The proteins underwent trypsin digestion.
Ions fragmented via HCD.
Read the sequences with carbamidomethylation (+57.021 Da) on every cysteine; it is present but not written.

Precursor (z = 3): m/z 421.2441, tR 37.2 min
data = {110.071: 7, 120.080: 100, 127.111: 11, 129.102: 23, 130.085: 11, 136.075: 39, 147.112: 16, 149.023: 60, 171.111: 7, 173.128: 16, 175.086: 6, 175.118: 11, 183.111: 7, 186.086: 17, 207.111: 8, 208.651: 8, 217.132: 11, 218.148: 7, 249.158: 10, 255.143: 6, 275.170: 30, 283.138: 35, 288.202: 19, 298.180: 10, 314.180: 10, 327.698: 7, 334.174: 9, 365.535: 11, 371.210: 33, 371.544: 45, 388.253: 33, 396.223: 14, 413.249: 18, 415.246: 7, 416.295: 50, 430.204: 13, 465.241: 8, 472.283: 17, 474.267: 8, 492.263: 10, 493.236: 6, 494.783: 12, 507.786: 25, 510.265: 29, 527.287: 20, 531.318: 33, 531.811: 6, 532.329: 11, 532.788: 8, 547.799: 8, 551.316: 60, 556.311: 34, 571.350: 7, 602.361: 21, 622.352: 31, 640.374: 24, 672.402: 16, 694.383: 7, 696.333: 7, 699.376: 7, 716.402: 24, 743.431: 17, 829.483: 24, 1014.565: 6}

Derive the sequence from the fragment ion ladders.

Since the precursor at m/z 421.2441 has charge 3+, its neutral mass is 1260.710 Da.

y-ion series, C-terminus onward, starting at 19.018 (water plus a proton):
y1 147.112: +128.094 = K
y2 218.148: +71.036 = A
y3 275.170: +57.022 = G
y4 388.253: +113.083 = L/I
y5 551.316: +163.063 = Y
y6 622.352: +71.036 = A
Mass difference, last y ion to MH+: 639.37 = unidentified residues

b series read N-terminus first; origin at a proton (1.007):
b? 314.180: +313.173 = unidentified residues
b? 413.249: +99.069 = V
b? 527.287: +114.038 = N
b? 640.374: +113.087 = L/I

These singly charged ions give only part of the sequence: [313.173 Da]VNLAYLGAK. Each L may be isoleucine.

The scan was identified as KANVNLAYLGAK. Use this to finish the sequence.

313.173 = KAN (calculated 313.175)
Whole peptide: calculated 1260.719 Da, measured 1260.710.

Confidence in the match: firm, 99%
Assigned peaks:
* 129.102 = y1-18
* 130.085 = y1-17
* 136.075 = imm(Y)
* 147.112 = y1
* 183.111 = b2-17
* 218.148 = y2
* 255.143 = b5-18^2+
* 275.170 = y3
* 314.180 = b3
* 334.174 = internal-YLG
* 388.253 = y4
* 396.223 = b4-17
* 413.249 = b4
* 510.265 = b5-17
* 527.287 = b5
* 551.316 = y5
* 622.352 = y6
* 640.374 = b6
* 694.383 = b7-17